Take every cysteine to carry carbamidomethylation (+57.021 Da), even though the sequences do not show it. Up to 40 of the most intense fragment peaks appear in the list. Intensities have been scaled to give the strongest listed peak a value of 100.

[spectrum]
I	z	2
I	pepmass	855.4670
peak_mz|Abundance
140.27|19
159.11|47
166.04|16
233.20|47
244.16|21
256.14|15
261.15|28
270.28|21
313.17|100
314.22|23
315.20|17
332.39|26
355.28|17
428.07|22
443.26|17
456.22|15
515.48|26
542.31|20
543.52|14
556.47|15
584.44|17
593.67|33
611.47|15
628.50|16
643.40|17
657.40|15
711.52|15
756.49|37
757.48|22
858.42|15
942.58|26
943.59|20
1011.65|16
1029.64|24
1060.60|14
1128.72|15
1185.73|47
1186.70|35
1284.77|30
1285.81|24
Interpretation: ISNKVDVWSVGVIFF
Est. probability: 0.99
Formula: C83H124N18O21
Calculated mass: 1708.9188 Da
Matched intensity: 58%
Species: Homo sapiens
Neutral mass: 1708.919 Da
Order not shown by the fragments: I1-N3
Assigned peaks:
ion	m/z
imm. W	159.11
y1	166.04
y2	313.17
b3	315.20
b4	443.26
b9^2	515.48
b5	542.31
b11^2	593.67
b6	657.40
b7	756.49
b7+i	757.48
b8	942.58
b9-18	1011.65
b9	1029.64
b10	1128.72
b11	1185.73
b11+i	1186.70
b12	1284.77
b12+i	1285.81

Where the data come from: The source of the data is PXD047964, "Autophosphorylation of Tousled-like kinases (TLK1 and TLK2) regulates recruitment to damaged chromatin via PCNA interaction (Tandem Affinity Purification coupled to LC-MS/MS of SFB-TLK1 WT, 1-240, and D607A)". Organism(s): Homo sapiens. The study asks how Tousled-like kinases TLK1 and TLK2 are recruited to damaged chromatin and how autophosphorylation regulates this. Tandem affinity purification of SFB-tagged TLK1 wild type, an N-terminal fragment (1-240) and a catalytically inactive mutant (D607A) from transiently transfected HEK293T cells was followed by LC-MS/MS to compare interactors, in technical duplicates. Experimental condition: strain: HEK293T; material: cells; treatment: tandem affinity purification with SFB-TLK1 bait; extract: streptavidin and S-protein affinity purified complexes. The proteins underwent trypsin digestion. MS instrument: Orbitrap Fusion Lumos. Low-resolution MS/MS; allow 0.5 m/z on fragment masses.